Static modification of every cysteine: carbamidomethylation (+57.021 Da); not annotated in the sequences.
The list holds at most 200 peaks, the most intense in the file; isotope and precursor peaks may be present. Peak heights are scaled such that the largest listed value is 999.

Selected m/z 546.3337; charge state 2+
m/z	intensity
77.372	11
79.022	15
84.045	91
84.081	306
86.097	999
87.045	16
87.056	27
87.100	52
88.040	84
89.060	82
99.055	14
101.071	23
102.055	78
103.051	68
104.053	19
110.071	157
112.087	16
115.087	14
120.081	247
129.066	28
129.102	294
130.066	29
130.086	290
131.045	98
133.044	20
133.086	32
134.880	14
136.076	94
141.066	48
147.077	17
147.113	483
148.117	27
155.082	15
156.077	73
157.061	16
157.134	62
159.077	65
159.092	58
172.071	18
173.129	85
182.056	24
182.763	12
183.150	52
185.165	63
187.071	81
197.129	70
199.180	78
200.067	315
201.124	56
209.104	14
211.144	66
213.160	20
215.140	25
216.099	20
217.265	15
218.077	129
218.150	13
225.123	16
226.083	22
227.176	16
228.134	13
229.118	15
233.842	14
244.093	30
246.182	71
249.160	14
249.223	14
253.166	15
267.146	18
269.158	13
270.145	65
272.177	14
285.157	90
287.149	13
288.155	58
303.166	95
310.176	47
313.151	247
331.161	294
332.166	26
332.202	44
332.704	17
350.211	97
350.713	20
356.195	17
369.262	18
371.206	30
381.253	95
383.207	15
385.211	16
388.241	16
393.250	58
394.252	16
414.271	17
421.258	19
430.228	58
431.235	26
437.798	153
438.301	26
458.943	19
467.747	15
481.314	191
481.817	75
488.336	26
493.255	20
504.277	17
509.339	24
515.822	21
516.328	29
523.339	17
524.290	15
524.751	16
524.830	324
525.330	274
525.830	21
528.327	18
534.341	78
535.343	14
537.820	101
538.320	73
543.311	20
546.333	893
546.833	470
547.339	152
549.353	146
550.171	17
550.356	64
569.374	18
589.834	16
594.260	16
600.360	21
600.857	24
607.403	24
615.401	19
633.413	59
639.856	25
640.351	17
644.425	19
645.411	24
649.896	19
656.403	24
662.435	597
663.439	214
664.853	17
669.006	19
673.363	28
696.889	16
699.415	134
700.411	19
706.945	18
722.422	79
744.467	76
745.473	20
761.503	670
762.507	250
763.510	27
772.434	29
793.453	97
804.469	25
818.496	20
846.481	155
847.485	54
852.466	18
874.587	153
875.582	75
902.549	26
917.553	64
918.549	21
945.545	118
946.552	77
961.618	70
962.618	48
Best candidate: [Carbamyl]-SSLVLRFVK
Confidence: 0.99
Formula: C50H86N14O13
Monoisotopic mass: 1090.6499 Da
Share of listed intensity explained: 70%
Order not fixed by the main ion series: none
Fragment matches:
imm. K-NH3: 84.081
imm. L/I: 86.097
imm. L/I isotope: 87.100
a1: 103.051
imm. R-NH3: 112.087
imm. F: 120.081
y1-H2O: 129.102
y1-NH3: 130.086
b1: 131.045
y1: 147.113
y1 isotope: 148.117
int(SL-CO): 173.129
int(LV-CO): 185.165
b2-H2O: 200.067
int(SL): 201.124
int(LV): 213.160
b2: 218.077
y2: 246.182
a3: 303.166
b3-H2O: 313.151
b3: 331.161
b3 isotope: 332.166
b6++: 350.211
b6++ isotope: 350.713
int(VLR): 369.262
y6++: 381.253
y3: 393.250
y3 isotope: 394.252
b4: 430.228
b4 isotope: 431.235
y7++: 437.798
y7++ isotope: 438.301
y8++: 481.314
y8++ isotope: 481.817
int(VLRF): 516.328
prec-NH3++: 537.820
prec-NH3++ isotope: 538.320
b5: 543.311
prec++: 546.333
prec++ isotope: 546.833
prec++ 2nd isotope: 547.339
y4: 549.353
y4 isotope: 550.356
y5-NH3: 645.411
y5: 662.435
y5 isotope: 663.439
b6: 699.415
y6: 761.503
y6 isotope: 762.507
y6 2nd isotope: 763.510
b7: 846.481
b7 isotope: 847.485
y7: 874.587
a8: 917.553
a8 isotope: 918.549
b8: 945.545
b8 isotope: 946.552
y8: 961.618
y8 isotope: 962.618

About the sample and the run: The origin of the sample is Homo sapiens. Experimental condition: strain: U2OS; treatment: untreated; time: 0 h; extract: His10-SUMO-2 conjugate purification (denaturing). Proteins were subjected to digestion with trypsin. Which fragmentation method? HCD.